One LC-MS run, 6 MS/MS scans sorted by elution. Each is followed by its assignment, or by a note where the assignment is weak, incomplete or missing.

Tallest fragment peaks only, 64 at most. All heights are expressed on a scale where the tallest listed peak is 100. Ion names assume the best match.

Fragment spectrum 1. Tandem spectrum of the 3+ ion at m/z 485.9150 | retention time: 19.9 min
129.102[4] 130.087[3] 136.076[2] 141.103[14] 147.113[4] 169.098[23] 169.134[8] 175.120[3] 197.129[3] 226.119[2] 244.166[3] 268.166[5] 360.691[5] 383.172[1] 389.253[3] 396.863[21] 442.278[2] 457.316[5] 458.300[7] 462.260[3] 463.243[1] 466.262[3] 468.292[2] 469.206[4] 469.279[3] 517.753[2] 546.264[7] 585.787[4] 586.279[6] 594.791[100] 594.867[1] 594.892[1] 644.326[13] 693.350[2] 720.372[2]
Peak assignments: y1+ +R (175.120), y6+ (720.372), y6++ (360.691), y9++ +AQN[Deamidated] (517.753), y10++ +G (546.264), y11++ +P (594.791), y11+++ (396.863), y12++ +V (644.326), b2+ +AP (169.098), b3+ +V (268.166), y11-H2O++ (585.787), y11-NH3++ (586.279), a2+ (141.103), int PV-CO (169.134), int PV (197.129), int PGA (226.119), int PGAQN[Deamidated] (469.206)
Candidates, best first: {"APVPGAQN[Deamidated]SSQSRR": "60%", "APVPGAQ[Deamidated]NSSQSRR": "30%"}

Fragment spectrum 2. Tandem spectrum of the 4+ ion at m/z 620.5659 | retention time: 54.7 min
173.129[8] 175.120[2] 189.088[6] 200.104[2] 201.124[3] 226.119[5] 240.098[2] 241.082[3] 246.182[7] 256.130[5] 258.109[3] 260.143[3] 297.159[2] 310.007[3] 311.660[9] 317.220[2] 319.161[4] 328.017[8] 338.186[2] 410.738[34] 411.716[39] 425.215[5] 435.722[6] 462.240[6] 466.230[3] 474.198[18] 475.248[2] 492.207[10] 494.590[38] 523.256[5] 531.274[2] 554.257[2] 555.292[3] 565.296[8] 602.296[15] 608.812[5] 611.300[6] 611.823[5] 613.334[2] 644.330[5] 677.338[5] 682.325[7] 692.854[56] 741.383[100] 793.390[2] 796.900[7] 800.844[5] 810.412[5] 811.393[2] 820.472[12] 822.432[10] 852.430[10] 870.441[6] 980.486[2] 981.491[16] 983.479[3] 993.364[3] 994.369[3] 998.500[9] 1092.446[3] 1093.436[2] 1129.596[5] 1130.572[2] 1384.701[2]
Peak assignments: y11+ (1129.596), y11++ (565.296), y12++ +S (608.812), y13++ +A (644.330), y14+ +P (1384.701), y14++ (692.854), y14+++ (462.240), y15+++ +P (494.590), b2+ +ST (189.088), b6+ (613.334), b7+ +Q (741.383), b8+ +E (870.441), b8++ (435.722), b9+ +Q (998.500), y2-NH3+ (201.124), y16-NH3++ (796.900), b8-H2O+ (852.430), b9-H2O+ (980.486), int QA (200.104), int PQ (226.119), int QE-H2O (240.098), int PAS (256.130), int QE (258.109), int PQA (297.159), int PQAQ (425.215), int PQAQE (554.257)
Candidates, best first: {"STKPQAQEQPPASPEALRGC[Carbamidomethyl]GAAK": "90%"}
Backbone bonds with an ion: 9 of 23; Order not shown by the fragments: S1-T2, K3-A6, P14-K24

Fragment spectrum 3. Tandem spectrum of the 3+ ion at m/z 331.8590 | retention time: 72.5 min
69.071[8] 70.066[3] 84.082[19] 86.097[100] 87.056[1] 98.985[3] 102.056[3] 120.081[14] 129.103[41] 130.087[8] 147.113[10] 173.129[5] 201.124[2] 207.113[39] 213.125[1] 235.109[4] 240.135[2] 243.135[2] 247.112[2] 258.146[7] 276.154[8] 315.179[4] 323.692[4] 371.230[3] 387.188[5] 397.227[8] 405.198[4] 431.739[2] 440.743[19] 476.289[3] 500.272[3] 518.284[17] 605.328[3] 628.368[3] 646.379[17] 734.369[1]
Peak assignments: y1+ +K (147.113), y2+ +E (276.154), y3+ +E (405.198), y4+ +L (518.284), y5+ +K (646.379), y5++ (323.692), y6++ +F (397.227), y7++ +S (440.743), b2+ +IS (201.124), b4+ +FK (476.289), y1-H2O+ (129.103), y1-NH3+ (130.087), y2-H2O+ (258.146), y3-H2O+ (387.188), y4-H2O+ (500.272), y5-H2O+ (628.368), y5-NH3++ (315.179), y7-H2O++ (431.739), a2+ (173.129), int SF-CO (207.113), int SF (235.109), int LE (243.135), int KLE (371.230), immonium K-NH3 (84.082), immonium L/I (86.097), immonium E (102.056), immonium F (120.081)
Candidates, best first: {"ISFKLEEK": "99%"}
Backbone bonds with an ion: 7 of 7; Order not shown by the fragments: none

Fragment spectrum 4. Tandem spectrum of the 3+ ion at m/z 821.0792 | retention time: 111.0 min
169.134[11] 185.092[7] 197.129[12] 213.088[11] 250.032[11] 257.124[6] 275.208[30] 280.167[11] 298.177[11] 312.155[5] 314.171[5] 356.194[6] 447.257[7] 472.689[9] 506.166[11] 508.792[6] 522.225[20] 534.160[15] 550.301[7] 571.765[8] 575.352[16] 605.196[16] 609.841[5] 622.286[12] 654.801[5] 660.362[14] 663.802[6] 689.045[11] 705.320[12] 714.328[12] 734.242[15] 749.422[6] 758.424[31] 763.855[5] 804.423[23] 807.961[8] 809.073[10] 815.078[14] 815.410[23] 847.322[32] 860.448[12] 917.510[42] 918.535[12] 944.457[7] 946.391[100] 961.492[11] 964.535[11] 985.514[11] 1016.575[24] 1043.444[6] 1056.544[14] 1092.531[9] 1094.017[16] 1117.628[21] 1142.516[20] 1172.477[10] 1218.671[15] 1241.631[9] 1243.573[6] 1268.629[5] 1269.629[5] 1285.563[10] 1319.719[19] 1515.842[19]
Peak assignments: y7+ (860.448), y8+ +T (961.492), y9+ +M (1092.531), b9+ (985.514), b10+ +A (1056.544), b12+ +PD (1268.629), y8-NH3+ (944.457), b12+ M+1 (1269.629)
Candidates, best first: {"LIQRGSNTDAPDVMTGNC[Carbamidomethyl]LLQR as its M+2 isotope": "90%"}
Backbone bonds with an ion: 6 of 21; Order not shown by the fragments: L1-D9, P11-D12, G16-R22

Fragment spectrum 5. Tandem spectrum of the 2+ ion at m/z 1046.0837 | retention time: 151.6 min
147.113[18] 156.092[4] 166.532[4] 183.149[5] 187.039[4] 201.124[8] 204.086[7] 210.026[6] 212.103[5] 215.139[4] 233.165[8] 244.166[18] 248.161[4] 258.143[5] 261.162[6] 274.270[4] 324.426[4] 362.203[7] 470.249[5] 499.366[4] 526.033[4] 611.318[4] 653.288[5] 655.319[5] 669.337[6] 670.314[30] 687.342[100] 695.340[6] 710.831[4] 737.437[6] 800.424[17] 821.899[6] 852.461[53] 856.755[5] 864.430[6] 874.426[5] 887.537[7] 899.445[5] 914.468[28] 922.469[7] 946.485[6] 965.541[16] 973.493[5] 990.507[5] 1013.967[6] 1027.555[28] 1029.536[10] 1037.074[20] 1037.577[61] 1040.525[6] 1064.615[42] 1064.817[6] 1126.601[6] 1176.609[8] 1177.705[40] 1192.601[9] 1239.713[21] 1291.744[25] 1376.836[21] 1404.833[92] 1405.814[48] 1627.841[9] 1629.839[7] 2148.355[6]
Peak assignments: y1+ +K (147.113), y2+ +T (248.161), y3+ +N (362.203), y6+ +PNN (687.342), y7+ +L (800.424), y8+ +N (914.468), y9+ +I (1027.555), y11+ +LV (1239.713), b7+ (737.437), b8+ +D (852.461), b9+ +L (965.541), b10+ +V (1064.615), b11+ +I (1177.705), b12+ +N (1291.744), b13+ +L (1404.833), y6-H2O+ (669.337), y6-NH3+ (670.314), a13+ (1376.836), precursor-H2O++ (1037.074), precursor-NH3++ (1037.577), int SI (201.124), int PN (212.103), int GSI (258.143)
Candidates, best first: {"LIRD[Dehydrated]GSIDLVINLPNNNTK": "55%", "LIRDGS[Dehydrated]IDLVINLPNNNTK": "20%", "LIRDGSID[Dehydrated]LVINLPNNNTK": "10%", "anything else": "15%"}

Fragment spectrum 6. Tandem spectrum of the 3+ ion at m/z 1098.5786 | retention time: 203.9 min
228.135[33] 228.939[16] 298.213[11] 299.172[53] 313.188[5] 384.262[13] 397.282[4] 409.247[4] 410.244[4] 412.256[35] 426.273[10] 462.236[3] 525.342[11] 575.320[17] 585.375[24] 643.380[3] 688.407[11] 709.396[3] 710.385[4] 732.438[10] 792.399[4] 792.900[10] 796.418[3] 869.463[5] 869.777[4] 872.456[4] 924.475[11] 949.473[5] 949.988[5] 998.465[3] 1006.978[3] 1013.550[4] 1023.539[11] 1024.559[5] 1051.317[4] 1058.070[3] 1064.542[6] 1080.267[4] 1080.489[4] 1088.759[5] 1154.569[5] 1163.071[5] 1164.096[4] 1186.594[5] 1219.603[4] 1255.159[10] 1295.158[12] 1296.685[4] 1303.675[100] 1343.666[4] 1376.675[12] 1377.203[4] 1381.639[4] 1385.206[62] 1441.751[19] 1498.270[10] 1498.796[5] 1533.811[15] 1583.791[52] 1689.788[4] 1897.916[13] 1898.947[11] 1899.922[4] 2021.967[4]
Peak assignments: y5+ (585.375), y6+ +F (732.438), y9+ +GSH (1013.550), y14+ (1583.791), y14++ (792.399), y17+ +TNV (1897.916), y17++ (949.473), y18++ +D (1006.978), y21++ +QAL (1163.071), y22++ +L (1219.603), y23++ +A (1255.159), y24++ +P (1303.675), y25++ +Y (1385.206), y26++ +I (1441.751), y27++ +L (1498.270), y28++ +A (1533.811), b2+ +VQ (228.135), b3+ +A (299.172), b4+ +L (412.256), b5+ +I (525.342), b6+ +Y (688.407), y18-NH3++ (998.465), y21-NH3++ (1154.569), y24-NH3++ (1295.158), y25-NH3++ (1376.675), a4+ (384.262), int ALI (298.213), int QAL (313.188), int PALQ (410.244), int QALI (426.273)
Candidates, best first: {"VQALIYPALQALDTNVPSQQ[Deamidated]EGSHFPVLTR": "45%", "VQALIYPALQALDTNVPSQ[Deamidated]QEGSHFPVLTR": "40%", "anything else": "15%"}

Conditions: Sample: Mus musculus. Proteins extracted in 4% SDS, acetone precipitated, reduced/alkylated, LysC/trypsin digested, SDB-RPS StageTip desalted; Easy nLC 1000 with 50 cm C18 column, 240 min gradient, Q Exactive Plus DDA top10 HCD; MaxQuant LFQ. Sample details: material: primary hepatocytes; genotype: liver-specific Cluh knockout. Digestion of the proteins employed trypsin. Fragmentation technique: HCD.